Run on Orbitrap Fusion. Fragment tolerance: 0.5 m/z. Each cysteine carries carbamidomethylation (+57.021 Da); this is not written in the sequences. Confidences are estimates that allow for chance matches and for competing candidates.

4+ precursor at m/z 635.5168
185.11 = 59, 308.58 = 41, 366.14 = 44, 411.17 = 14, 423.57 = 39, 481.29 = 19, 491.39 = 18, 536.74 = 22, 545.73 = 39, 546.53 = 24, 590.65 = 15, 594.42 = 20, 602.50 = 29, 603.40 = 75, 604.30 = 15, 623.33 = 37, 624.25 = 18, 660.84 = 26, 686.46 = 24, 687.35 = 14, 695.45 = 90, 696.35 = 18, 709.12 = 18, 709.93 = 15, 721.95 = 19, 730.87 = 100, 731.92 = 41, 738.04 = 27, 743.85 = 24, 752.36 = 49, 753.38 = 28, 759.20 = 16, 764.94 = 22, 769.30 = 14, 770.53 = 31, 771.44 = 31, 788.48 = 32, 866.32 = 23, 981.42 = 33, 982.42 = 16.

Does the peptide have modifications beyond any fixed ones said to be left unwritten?
Yes. What should be reported: a heavy SILAC label on R3, phosphorylation on S10, a heavy SILAC label on K18, a heavy SILAC label on R19 and a heavy SILAC label on R20.

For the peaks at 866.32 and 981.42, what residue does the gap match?
The gap amounts to 115.10; the matching residue is aspartate (D) at residue mass 115.03.

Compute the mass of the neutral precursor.
That works out to 2538.038 Da: (m/z − 1.00728) × 4.

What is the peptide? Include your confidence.
LVR(+10)EDENDAS(ph)DDEDDDEK(+8)R(+10)R(+10) (prob. 99%)

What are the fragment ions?
y1 = 185.11, y4^2 = 308.58, y5^2 = 366.14, y7^2 = 481.29, b8^2 = 491.39, y8^2 = 545.73, y9^2 = 603.40, b5 = 623.33, b5+i = 624.25, y10^2 = 660.84, y11-98^2 = 695.45, b6 = 752.36, b6+i = 753.38, y13-98^2 = 788.48, b7 = 866.32, b8 = 981.42, b8+i = 982.42